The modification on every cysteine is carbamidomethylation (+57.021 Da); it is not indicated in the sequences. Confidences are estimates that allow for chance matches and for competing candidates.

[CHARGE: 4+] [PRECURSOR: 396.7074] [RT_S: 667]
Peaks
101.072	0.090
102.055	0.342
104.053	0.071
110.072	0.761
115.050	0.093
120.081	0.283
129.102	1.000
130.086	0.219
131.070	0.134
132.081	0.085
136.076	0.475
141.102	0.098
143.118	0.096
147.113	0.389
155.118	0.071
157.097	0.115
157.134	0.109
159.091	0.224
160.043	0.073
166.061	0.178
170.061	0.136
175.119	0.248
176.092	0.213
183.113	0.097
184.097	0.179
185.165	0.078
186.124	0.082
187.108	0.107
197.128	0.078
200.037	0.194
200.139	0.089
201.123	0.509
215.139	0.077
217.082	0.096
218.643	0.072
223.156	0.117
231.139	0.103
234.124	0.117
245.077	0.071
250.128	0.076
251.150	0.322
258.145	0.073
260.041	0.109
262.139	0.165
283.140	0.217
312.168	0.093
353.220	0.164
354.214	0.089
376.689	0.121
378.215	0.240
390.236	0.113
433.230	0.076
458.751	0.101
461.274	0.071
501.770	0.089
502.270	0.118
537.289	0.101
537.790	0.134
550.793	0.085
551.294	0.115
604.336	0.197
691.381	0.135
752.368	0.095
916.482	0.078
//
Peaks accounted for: 129.102 = y1-18, 110.072 = imm. H, 147.113 = y1, 102.055 = imm. E, 130.086 = y1-17, 262.139 = y2, 376.689 = b6^2, 390.236 = y3, 187.108 = y3-17^2, 231.139 = y4^2, 752.368 = b6, 312.168 = b5^2, 354.214 = b3-17, 186.124 = b3^2, 433.230 = b7^2, 461.274 = y4
Suggested sequence: TRLHDELEEAKDK - very high, 99%
Modified residues: none | Elemental formula: C66H110N20O25 | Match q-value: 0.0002 | Source protein: Eukaryotic translation initiation factor 4 gamma 3 (Eif4g3, Q80XI3) | Residues: 867-879 | Precursor neutral mass: 1582.800 Da

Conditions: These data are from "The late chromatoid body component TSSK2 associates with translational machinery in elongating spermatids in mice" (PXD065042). In terms of species, the sample is from Mus musculus. Conditions of this sample: strain: C57BL/6; material: testis lysate; treatment: anti-TSSK2 immunoprecipitation; extract: co-immunoprecipitation on Protein G beads. Proteolysis was carried out with trypsin. For these measurements the instrument was Q Exactive HF and fragmentation was done by HCD.